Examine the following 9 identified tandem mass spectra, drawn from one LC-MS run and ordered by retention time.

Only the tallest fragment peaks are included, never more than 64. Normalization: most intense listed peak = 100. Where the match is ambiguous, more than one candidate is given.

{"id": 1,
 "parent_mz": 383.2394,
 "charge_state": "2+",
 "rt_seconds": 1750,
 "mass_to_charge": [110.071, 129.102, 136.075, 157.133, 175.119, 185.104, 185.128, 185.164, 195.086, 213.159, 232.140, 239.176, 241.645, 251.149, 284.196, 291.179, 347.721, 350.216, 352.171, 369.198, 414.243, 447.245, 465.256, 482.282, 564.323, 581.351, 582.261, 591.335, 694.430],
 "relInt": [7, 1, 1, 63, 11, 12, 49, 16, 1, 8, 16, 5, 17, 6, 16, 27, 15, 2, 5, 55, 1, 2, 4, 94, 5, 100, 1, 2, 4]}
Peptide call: ALVLHGR, probability 99%
Calculated monoisotopic mass: 764.4657 Da
Backbone bonds with an ion: 6 of 6
Marked peaks:
y1	175.119
y2	232.140
y3	369.198
y4	482.282
y4^2	241.645
y5	581.351
y5^2	291.179
y6	694.430
y6^2	347.721
b2	185.128
b3	284.196
y3-NH3	352.171
y4-NH3	465.256
y5-NH3	564.323
a2	157.133
LV-CO internal	185.164
HG internal	195.086
LV internal	213.159
LH internal	251.149
VLH internal	350.216
imm(H)	110.071

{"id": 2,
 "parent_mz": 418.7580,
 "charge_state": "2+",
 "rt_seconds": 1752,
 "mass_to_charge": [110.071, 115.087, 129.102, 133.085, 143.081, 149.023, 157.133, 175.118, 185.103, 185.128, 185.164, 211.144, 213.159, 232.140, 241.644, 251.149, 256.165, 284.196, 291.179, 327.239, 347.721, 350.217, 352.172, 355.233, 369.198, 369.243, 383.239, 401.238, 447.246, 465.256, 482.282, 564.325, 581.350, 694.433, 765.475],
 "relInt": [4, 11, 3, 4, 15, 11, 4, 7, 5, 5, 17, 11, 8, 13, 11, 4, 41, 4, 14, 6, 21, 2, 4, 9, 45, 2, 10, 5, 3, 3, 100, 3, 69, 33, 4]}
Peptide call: AALVLHGR, probability 99%
Calculated monoisotopic mass: 835.5028 Da
Backbone bonds with an ion: 7 of 7
Marked peaks:
y1	175.118
y2	232.140
y3	369.198
y4	482.282
y4^2	241.644
y5	581.350
y5^2	291.179
y6	694.433
y6^2	347.721
y7	765.475
y7^2	383.239
b2	143.081
b3	256.165
b4	355.233
y3-NH3	352.172
y4-NH3	465.256
y5-NH3	564.325
a2	115.087
a4	327.239
AL-CO internal	157.133
AL internal	185.128
LV-CO internal	185.164
LV internal	213.159
LH internal	251.149
ALV internal	284.196
VLH internal	350.217
imm(H)	110.071

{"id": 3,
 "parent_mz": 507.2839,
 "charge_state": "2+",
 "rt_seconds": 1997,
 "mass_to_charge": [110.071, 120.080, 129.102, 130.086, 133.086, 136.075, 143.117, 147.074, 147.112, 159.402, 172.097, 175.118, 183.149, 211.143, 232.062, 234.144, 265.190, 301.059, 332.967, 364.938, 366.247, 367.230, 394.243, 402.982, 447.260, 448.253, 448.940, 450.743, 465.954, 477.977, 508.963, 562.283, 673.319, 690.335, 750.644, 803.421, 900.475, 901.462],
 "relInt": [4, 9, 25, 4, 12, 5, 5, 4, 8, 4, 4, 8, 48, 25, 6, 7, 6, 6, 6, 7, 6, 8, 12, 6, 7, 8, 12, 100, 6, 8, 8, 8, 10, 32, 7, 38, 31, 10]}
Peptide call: LPIQDNVSK, probability 99%
Calculated monoisotopic mass: 1012.5553 Da
Backbone bonds with an ion: 7 of 8
Marked peaks:
y1	147.112
y2	234.144
y4	447.260
y5	562.283
y6	690.335
y7	803.421
y8	900.475
y8^2	450.743
b2	211.143
y1-H2O	129.102
y1-NH3	130.086
y6-NH3	673.319
a2	183.149

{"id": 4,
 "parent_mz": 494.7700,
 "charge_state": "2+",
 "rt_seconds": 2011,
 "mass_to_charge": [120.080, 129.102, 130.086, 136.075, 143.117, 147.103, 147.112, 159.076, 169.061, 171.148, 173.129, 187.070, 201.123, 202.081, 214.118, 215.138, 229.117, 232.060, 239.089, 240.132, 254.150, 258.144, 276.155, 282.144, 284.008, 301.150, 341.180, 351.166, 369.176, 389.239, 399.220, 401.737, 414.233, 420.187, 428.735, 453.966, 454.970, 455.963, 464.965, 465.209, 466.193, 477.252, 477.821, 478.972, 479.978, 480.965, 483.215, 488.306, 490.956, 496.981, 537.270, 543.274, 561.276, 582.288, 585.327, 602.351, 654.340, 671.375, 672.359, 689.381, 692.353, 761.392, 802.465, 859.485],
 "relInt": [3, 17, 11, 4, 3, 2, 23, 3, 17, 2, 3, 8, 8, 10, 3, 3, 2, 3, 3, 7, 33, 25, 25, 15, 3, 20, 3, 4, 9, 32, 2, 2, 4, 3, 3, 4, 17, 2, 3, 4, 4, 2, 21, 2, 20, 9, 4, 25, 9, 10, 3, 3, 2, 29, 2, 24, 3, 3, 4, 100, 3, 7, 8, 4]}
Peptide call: Q(deam)GISNVIEK, probability 99%
Calculated monoisotopic mass: 987.5237 Da
Backbone bonds with an ion: 8 of 8
Marked peaks:
y1	147.112
y2	276.155
y3	389.239
y4	488.306
y5	602.351
y6	689.381
y7	802.465
y7^2	401.737
y8	859.485
b2	187.070
y1-H2O	129.102
y1-NH3	130.086
y2-H2O	258.144
y5-NH3	585.327
y6-H2O	671.375
y6-NH3	672.359
b2-H2O	169.061
b3-H2O	282.144
b4-H2O	369.176
b5-H2O	483.215
b6-H2O	582.288
a2	159.076
IS-CO internal	173.129
IS internal	201.123
SN internal	202.081
NV internal	214.118
SNV internal	301.150
ISNV internal	414.233

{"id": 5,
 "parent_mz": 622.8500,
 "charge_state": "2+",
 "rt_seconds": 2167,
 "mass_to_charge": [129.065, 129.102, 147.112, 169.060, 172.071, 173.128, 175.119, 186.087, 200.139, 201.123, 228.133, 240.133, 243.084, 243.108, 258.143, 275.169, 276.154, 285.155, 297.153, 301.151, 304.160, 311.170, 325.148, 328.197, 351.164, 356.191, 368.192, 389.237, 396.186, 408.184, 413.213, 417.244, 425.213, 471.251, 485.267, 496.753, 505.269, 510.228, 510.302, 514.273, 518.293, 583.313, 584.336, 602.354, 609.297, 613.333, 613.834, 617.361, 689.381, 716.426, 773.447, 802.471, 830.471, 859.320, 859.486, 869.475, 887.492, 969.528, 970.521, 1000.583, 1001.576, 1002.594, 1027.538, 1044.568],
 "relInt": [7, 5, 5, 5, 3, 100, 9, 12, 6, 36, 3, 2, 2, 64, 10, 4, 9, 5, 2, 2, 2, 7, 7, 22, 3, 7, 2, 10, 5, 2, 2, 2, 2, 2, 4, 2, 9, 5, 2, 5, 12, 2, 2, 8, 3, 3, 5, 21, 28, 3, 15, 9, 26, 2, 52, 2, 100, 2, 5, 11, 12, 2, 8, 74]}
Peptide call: TVGQGISNVIEK, probability 90%
Calculated monoisotopic mass: 1243.6772 Da
Backbone bonds with an ion: 9 of 11
Marked peaks:
y1	147.112
y2	276.154
y3	389.237
y5	602.354
y6	689.381
y7	802.471
y8	859.486
y10	1044.568
b2	201.123
b3	258.143
b10	969.528
y1-H2O	129.102
y5-H2O	584.336
y9-NH3	970.521
y9-H2O^2	485.267
y10-NH3	1027.538
y10-NH3^2	514.273
b3-H2O	240.133
b4-H2O	368.192
b5-H2O	425.213
a2	173.128
prec-H2O^2	613.834
GQ internal	186.087
GQG internal	243.108
VGQ internal	285.155
SNV internal	301.151
GQGI internal	356.191

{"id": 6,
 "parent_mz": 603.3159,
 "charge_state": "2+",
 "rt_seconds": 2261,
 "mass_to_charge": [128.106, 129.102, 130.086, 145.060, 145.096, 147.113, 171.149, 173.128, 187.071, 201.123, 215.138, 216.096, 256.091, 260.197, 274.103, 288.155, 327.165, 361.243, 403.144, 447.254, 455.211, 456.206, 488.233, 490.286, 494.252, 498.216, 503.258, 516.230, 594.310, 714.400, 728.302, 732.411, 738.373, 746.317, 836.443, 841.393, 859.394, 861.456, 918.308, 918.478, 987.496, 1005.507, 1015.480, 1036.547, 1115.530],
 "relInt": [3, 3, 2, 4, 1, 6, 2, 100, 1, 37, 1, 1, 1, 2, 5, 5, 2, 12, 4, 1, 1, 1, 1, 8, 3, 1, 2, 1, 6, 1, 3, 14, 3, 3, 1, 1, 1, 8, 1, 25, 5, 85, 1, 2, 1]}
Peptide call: SLSGEELETLK, probability 99%
Calculated monoisotopic mass: 1204.6187 Da
Backbone bonds with an ion: 8 of 10
Marked peaks:
y1	147.113
y2	260.197
y3	361.243
y4	490.286
y6	732.411
y7	861.456
y8	918.478
y9	1005.507
y9^2	503.258
b2	201.123
b3	288.155
y1-H2O	129.102
y1-NH3	130.086
y6-H2O	714.400
y9-H2O	987.496
y9-H2O^2	494.252
b4-H2O	327.165
b5-H2O	456.206
a2	173.128
prec-H2O^2	594.310
SG internal	145.060
GE internal	187.071
TL internal	215.138
SGE-H2O internal	256.091
SGE internal	274.103
SGEE internal	403.144

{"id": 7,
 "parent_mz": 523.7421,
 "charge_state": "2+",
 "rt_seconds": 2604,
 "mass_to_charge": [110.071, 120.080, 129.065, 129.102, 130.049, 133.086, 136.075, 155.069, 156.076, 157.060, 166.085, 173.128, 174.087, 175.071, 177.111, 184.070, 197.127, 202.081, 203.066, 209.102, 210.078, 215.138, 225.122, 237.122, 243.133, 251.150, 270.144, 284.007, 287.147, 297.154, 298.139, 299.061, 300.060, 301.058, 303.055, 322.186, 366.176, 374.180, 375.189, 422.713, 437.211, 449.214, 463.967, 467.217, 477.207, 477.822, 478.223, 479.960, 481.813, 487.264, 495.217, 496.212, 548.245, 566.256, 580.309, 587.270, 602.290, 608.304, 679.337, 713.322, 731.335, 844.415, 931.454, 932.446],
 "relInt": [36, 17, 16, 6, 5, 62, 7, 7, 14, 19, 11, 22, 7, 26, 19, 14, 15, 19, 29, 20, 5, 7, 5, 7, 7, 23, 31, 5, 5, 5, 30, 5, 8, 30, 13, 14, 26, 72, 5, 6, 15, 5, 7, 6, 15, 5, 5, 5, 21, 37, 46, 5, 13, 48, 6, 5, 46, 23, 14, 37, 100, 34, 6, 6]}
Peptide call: N(deam)SIEDIHAF, probability 95%; alternatively NSIEDIHAF as its M+1 isotope, probability 5%
Calculated monoisotopic mass: 1045.4716 Da
Backbone bonds with an ion: 8 of 8
Marked peaks, assuming the first:
y1	166.085
y2	237.122
y3	374.180
y4	487.264
y5	602.290
y6	731.335
y7	844.415
y7^2	422.713
y8	931.454
b2	203.066
y6-H2O	713.322
b3-H2O	298.139
a2	175.071
HA internal	209.102
IE-CO internal	215.138
IE-H2O internal	225.122
IE internal	243.133
IH internal	251.150
IHA internal	322.186
DIH internal	366.176
DIHA internal	437.211
EDIH internal	495.217
imm(H)	110.071
imm(F)	120.080

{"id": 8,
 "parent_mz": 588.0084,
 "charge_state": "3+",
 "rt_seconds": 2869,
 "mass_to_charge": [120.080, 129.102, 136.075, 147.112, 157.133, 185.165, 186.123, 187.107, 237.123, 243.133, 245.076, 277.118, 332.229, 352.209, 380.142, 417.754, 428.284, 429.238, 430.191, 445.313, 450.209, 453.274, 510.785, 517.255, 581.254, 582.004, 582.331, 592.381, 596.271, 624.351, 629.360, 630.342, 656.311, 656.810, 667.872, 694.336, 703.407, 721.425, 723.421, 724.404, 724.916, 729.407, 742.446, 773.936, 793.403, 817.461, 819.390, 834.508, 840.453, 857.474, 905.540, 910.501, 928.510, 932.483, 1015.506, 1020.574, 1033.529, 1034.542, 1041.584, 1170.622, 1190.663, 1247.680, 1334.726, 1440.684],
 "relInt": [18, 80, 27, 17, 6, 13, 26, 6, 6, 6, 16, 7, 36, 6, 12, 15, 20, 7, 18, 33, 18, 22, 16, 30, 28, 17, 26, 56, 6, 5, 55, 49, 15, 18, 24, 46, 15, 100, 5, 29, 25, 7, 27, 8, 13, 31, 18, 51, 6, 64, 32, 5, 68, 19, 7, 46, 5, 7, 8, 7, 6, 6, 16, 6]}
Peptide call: KSVISGGLDALEFIGKK, probability 99%
Calculated monoisotopic mass: 1761.0036 Da
Backbone bonds with an ion: 15 of 16
Marked peaks:
y1	147.112
y3	332.229
y4	445.313
y5	592.381
y6	721.425
y7	834.508
y7^2	417.754
y8	905.540
y8^2	453.274
y9	1020.574
y9^2	510.785
y11	1190.663
y12	1247.680
y12^2	624.351
y13	1334.726
y13^2	667.872
y14^2	724.404
y15^2	773.936
y16^2	817.461
b4	428.284
b7	629.360
b8	742.446
b9	857.474
b9^2	429.238
b10	928.510
b11	1041.584
b12	1170.622
y1-H2O	129.102
y6-H2O	703.407
y6-H2O^2	352.209
b9-NH3	840.453
b10-H2O	910.501
prec-H2O^3	582.004
prec-NH3^3	582.331
GK internal	186.123
SV internal	187.107
LE internal	243.133
EF internal	277.118
imm(F)	120.080

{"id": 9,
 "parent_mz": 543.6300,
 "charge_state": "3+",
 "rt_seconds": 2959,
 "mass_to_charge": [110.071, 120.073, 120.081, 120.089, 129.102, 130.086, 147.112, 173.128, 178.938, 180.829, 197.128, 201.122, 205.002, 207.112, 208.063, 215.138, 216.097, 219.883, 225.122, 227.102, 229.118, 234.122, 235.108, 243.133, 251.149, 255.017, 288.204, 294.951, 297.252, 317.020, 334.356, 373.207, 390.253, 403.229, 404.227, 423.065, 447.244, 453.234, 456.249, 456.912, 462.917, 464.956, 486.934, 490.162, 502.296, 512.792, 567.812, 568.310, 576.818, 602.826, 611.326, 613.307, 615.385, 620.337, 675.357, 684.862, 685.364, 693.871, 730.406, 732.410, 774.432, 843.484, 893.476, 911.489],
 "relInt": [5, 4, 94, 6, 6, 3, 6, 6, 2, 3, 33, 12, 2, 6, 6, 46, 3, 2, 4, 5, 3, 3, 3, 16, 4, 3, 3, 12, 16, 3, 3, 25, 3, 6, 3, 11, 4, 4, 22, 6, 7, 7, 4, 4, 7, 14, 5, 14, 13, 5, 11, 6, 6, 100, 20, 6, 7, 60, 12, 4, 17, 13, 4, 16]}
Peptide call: ELFSQLHVSSKPEK, probability 90%
Calculated monoisotopic mass: 1627.8570 Da
Backbone bonds with an ion: 9 of 13
Marked peaks:
y1	147.112
y3	373.207
y6	675.357
y7	774.432
y8	911.489
y8^2	456.249
y9^2	512.792
y10^2	576.818
y11^2	620.337
y12^2	693.871
y12^3	462.917
b2	243.133
y1-H2O	129.102
y1-NH3	130.086
y8-H2O	893.476
y8-H2O^2	447.244
y10-H2O^2	567.812
y10-NH3^2	568.310
y11-H2O^2	611.326
y12-H2O^2	684.862
y12-NH3^2	685.364
b2-H2O	225.122
a2	215.138
FS-CO internal	207.112
SQ internal	216.097
PE internal	227.102
FS internal	235.108
LH internal	251.149
imm(H)	110.071
imm(F)	120.081

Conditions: Sample organism: Homo sapiens. The fragments were produced by HCD.